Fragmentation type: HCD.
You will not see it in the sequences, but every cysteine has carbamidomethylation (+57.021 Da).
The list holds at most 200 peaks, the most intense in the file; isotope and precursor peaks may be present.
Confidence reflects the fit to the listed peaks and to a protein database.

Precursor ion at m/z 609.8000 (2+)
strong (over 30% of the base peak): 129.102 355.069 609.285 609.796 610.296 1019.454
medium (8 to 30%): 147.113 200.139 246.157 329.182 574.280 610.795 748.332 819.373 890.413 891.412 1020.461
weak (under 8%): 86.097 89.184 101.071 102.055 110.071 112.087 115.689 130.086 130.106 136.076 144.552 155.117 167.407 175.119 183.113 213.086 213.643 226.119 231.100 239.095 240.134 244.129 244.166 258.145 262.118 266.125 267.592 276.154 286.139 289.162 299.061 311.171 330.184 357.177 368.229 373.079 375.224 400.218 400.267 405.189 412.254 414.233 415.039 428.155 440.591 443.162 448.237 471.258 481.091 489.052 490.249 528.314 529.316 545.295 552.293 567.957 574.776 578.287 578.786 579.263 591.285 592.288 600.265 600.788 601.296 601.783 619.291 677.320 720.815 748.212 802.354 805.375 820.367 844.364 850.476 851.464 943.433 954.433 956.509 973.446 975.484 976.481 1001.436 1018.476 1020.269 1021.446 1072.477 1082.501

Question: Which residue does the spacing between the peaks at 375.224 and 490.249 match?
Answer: The match is aspartate (D): gap 115.025, residue mass 115.027.

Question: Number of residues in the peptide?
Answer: Its length is 11 residues.

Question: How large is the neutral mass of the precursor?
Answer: From (m/z − 1.00728) × 2 we get 1217.585 Da.

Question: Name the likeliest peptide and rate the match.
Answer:
* AKEAAEQ[Deamidated]DVEK (99%)

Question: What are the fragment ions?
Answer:
609.796,precursor++
610.296,precursor++ iso1
129.102,y1-H2O+
1019.454,y9+
200.139,b2+
610.795,precursor++ iso2
890.413,y8+
1020.461,y9+ iso1
574.280,y10++
819.373,y7+
147.113,y1+
329.182,b3+
891.412,y8+ iso1
748.332,y6+
600.788,precursor-H2O++
1001.436,y9-H2O+
311.171,b3-H2O+
574.776,y10++ iso1
375.224,y3+
1072.477,b10+
844.364,b8+
130.086,y1-NH3+
400.218,b4+
102.055,immonium E
619.291,y5+
258.145,y2-H2O+
276.154,y2+
490.249,y4+
130.106,y1-H2O+ iso1
183.113,b2-NH3+
802.354,y7-NH3+
471.258,b5+
330.184,b3+ iso1
943.433,b9+